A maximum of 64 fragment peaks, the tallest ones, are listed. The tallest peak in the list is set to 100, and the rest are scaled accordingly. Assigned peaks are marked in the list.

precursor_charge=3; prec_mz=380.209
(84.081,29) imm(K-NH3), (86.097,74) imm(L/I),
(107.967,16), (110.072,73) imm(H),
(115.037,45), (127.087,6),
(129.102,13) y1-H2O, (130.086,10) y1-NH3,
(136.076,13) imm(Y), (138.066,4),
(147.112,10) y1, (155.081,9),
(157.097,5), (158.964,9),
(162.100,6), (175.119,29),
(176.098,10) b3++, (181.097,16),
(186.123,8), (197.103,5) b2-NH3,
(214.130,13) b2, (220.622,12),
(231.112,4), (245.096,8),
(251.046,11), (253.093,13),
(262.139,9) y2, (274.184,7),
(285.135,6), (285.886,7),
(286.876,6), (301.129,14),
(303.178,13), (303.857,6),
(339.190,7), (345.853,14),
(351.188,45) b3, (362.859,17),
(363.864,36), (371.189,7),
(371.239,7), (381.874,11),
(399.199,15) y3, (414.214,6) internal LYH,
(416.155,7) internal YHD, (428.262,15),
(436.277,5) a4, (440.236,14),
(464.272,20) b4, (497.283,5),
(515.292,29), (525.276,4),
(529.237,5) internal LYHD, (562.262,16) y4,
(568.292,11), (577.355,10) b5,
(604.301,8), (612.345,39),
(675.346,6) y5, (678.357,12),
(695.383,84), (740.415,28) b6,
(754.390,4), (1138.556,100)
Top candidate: GRHILYHDK
Confidence in the match: 0.99
Mods: none
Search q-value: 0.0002
Precursor neutral mass: 1137.605 Da
Order not fixed by the main ion series: G1-R2

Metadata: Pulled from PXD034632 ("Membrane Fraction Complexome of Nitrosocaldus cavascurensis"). The biological material was derived from Candidatus Nitrosocaldus cavascurensis. Recorded for this sample: material: cell membrane fraction; medium: freshwater medium with 1 mM ammonium chloride and 1 mM pyruvate; setting: bioreactor batch culture at 68 °C, pH 7.0; extract: n-dodecyl-beta-D-maltoside solubilized membrane proteins, blue-native PAGE gel bands. Proteins were proteolysed with trypsin. These spectra were measured on Q Exactive HF. The software merged each recognised isotope cluster into one peak at charge 1.